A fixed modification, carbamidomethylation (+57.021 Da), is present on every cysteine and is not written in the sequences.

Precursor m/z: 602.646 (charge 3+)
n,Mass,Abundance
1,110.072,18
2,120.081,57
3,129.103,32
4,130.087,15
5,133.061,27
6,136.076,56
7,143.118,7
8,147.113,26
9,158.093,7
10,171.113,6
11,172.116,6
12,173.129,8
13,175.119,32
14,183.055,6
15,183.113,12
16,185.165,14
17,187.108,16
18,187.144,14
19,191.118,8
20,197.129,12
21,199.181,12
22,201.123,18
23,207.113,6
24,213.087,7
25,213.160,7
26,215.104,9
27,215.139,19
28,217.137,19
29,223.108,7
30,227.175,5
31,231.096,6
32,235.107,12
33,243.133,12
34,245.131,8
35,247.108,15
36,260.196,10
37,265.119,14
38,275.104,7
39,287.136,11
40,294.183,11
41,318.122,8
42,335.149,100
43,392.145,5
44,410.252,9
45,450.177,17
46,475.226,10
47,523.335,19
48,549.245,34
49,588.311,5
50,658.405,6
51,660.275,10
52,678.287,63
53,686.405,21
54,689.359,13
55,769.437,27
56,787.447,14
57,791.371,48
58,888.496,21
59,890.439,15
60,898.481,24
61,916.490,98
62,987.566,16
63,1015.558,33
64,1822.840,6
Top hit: RPGVLYTEVIEVDCR
Reliability: 99%
PTMs: only the fixed ones | Molecular formula: C78H128N22O25S | Matched intensity: 65% | Bonds covered: 11 of 14 | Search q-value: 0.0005 | Neutral mass: 1804.916 Da | Stretches of unproven order: R1-V4
Fragment assignments: y1 = 175.12, y2 = 335.15, y3 = 450.18, y4 = 549.25, y5 = 678.29, y6 = 791.37, y7 = 890.44, b4 = 410.25, b5 = 523.34, b6 = 686.41, b7 = 787.45, b8 = 916.49, b9 = 1015.56, y1-NH3 = 158.09, y2-NH3 = 318.12, y5-H2O = 660.28, b7-H2O = 769.44, b8-H2O = 898.48, a6 = 658.41, a8 = 888.50, a9 = 987.57, VL-CO internal = 185.17, VD-CO internal = 187.11, TE-H2O internal = 213.09, VL internal = 213.16, VD internal = 215.10, IE-CO internal = 215.14, TE internal = 231.10, IE internal = 243.13, YT-H2O internal = 247.11, YT internal = 265.12, immonium Y = 136.08

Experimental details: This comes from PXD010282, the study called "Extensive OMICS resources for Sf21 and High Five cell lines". Species listed for the study: Spodoptera frugiperda and Trichoplusia ni. Digestion of the proteins employed trypsin. Fragments with a clear isotope pattern were recalculated as singly charged ions.